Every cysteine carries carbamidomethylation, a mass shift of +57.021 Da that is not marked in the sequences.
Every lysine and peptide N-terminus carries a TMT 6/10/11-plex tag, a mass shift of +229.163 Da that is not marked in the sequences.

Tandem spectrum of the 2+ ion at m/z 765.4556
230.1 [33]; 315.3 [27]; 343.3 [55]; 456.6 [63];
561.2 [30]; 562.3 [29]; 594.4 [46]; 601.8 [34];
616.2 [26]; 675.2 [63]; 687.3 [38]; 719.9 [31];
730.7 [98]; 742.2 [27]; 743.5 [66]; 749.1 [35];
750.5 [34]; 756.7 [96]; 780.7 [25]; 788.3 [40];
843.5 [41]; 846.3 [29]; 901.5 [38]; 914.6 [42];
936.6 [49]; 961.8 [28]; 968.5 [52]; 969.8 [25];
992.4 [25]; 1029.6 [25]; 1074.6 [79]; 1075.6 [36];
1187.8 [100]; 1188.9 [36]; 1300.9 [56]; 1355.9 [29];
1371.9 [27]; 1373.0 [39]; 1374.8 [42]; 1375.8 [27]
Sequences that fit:
1. LLCATLQNVLR | 0.99
PTMs: only the fixed ones
Molecular formula: C64[13C]4H121N18[15N]O18S
Mass error: +0.3 ppm
Matched intensity: 49%
From protein: Importin subunit beta-1 (KPNB1, Q14974)
Location: 583-593
Taxon: Homo sapiens
Termini: one end was not made by the enzyme
Residues the ladder does not order: N8-L10
Fragment ions: [(315.3, "a1 or y5(2+)"), (343.3, "b1"), (456.6, "b2"), (594.4, "y10(2+)"), (616.2, "b3"), (687.3, "b4"), (742.2, "y6"), (756.7, "p-18(2+)"), (788.3, "b5"), (843.5, "y7"), (901.5, "b6"), (914.6, "y8"), (1029.6, "b7"), (1074.6, "y9"), (1075.6, "y9 13C"), (1187.8, "y10"), (1188.9, "y10 13C"), (1355.9, "b10")]

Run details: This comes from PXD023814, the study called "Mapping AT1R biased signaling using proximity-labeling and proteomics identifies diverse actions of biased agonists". The sample originates from Homo sapiens. Experimental condition: material: cells (streptavidin-enriched proximity-labeled proteins); genotype: doxycycline-inducible AT1R-APEX overexpression; extract: biotin-streptavidin enrichment; method: TMT multiplexed labeling, Orbitrap. Enzyme: trypsin. How were the ions fragmented? By CID. Fragments were measured at unit resolution, so match them within 0.5 m/z.